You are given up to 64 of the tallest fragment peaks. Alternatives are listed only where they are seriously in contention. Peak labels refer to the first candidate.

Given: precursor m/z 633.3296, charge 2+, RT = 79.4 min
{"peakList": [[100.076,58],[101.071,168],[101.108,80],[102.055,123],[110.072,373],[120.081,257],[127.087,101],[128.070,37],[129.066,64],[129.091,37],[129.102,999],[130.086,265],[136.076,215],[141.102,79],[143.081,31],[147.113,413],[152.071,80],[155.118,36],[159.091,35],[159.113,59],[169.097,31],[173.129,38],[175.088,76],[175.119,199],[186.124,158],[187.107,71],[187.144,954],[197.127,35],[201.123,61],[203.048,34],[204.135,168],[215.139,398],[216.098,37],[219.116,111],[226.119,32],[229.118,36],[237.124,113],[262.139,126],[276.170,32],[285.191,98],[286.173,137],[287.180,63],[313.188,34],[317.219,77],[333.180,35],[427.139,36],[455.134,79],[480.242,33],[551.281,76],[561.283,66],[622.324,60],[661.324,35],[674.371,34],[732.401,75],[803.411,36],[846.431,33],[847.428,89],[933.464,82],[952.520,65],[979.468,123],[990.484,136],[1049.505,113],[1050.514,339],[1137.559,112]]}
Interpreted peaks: 147.113 is y1, 262.139 is y2, 333.180 is y3, 480.242 is y4, 551.281 is y5, 622.324 is y6, 933.464 is y9, 990.484 is y10, 1137.559 is y11, 276.170 is b2, 129.102 is y1-H2O, 130.086 is y1-NH3, 101.108 is a1, 120.081 is immonium F
Rank 1: KFGPDVAAFADK
Confidence: 0.99
Other possibilities: nothing close
Modifications: none | Intensity explained: 33% | Cleavages seen: 9 of 11 | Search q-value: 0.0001 | Measured neutral mass: 1264.645 Da

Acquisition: This one is from Taeniopygia guttata. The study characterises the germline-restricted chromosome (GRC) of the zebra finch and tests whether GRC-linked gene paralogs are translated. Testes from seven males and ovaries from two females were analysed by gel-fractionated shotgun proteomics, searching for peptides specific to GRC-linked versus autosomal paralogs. Protease used: trypsin. Tandem mass spectra were obtained on Q Exactive by means of HCD fragmentation.